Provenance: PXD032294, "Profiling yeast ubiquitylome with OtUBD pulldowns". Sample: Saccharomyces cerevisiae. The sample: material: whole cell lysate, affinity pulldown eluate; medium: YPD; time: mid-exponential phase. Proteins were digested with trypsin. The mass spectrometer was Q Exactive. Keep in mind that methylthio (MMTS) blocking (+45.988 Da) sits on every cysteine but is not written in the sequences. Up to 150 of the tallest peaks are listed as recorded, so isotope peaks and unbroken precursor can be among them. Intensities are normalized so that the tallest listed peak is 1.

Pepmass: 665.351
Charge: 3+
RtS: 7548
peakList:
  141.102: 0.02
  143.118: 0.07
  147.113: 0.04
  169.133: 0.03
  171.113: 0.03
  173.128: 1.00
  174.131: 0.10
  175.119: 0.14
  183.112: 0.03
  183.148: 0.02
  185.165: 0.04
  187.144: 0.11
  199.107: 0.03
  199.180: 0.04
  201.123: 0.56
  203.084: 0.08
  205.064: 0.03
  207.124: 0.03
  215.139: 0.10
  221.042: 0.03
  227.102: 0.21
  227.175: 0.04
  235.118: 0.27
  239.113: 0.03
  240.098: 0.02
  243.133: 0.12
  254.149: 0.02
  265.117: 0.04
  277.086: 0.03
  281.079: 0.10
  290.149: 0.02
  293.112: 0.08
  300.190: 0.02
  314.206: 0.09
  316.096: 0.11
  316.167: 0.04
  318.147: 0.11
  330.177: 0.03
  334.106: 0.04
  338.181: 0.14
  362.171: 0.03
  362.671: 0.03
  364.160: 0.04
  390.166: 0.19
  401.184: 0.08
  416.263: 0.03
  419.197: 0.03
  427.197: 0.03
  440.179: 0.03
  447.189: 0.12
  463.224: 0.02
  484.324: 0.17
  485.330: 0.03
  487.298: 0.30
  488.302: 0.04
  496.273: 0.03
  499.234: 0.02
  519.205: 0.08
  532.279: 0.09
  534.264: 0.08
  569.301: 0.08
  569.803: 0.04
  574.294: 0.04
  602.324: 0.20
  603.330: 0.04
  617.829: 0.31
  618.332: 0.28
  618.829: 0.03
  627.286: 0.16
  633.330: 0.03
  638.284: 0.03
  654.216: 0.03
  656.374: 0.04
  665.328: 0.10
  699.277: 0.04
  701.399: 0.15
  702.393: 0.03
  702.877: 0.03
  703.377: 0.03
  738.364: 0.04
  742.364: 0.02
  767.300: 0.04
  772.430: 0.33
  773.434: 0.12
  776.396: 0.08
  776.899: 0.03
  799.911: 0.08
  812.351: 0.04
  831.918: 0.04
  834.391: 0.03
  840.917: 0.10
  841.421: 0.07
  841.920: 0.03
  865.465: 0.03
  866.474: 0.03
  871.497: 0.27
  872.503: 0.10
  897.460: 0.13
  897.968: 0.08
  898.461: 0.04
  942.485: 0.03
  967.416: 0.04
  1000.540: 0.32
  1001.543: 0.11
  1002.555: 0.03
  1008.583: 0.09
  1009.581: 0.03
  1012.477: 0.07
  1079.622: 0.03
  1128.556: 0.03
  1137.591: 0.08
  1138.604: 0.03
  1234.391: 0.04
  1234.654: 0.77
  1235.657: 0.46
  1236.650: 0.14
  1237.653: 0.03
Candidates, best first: {"SLLEM(ox)GIPHEVAVDALQR": "very high, 99%"}
Modifications: oxidation on M5
Explained intensity: 74%
Bonds covered: 14 of 17
Neutral mass: 1993.031 Da
Interpreted peaks: 175.119 (y1), 416.263 (y3), 487.298 (y4), 602.324 (y5), 701.399 (y6), 772.430 (y7), 871.497 (y8), 1000.540 (y9), 1137.591 (y10), 569.301 (y10++), 1234.654 (y11), 617.829 (y11++), 702.877 (y13++), 776.396 (y14++), 840.917 (y15++), 897.460 (y16++), 201.123 (b2), 314.206 (b3), 831.918 (y15-H2O++), 865.465 (y16-CH4SO++), 183.112 (b2-H2O), 173.128 (a2), 143.118 (internal GI-CO), 171.113 (internal GI), 199.180 (internal LL-CO), 205.064 (internal M(ox)G), 207.124 (internal PH-CO), 215.139 (internal LE-CO), 227.175 (internal LL), 235.118 (internal PH), 243.133 (internal LE), 277.086 (internal EM(ox)), 316.096 (internal EM(ox)G-H2O), 318.147 (internal M(ox)GI), 334.106 (internal EM(ox)G), 364.160 (internal PHE), 390.166 (internal LEM(ox)), 447.189 (internal LEM(ox)G), 534.264 (internal PHEVA), 633.330 (internal PHEVAV), 174.131 (a2 isotope), 488.302 (y4 isotope), 569.803 (y10++ isotope), 603.330 (y5 isotope), 618.332 (y11++ isotope), 618.829 (y11++ 2nd isotope), 703.377 (y13++ isotope), 773.434 (y7 isotope), 776.899 (y14++ isotope), 841.421 (y15++ isotope), 841.920 (y15++ 2nd isotope), 872.503 (y8 isotope), 897.968 (y16++ isotope), 1001.543 (y9 isotope), 1002.555 (y9 2nd isotope), 1138.604 (y10 isotope), 1235.657 (y11 isotope), 1236.650 (y11 2nd isotope), 1237.653 (y11 3rd isotope)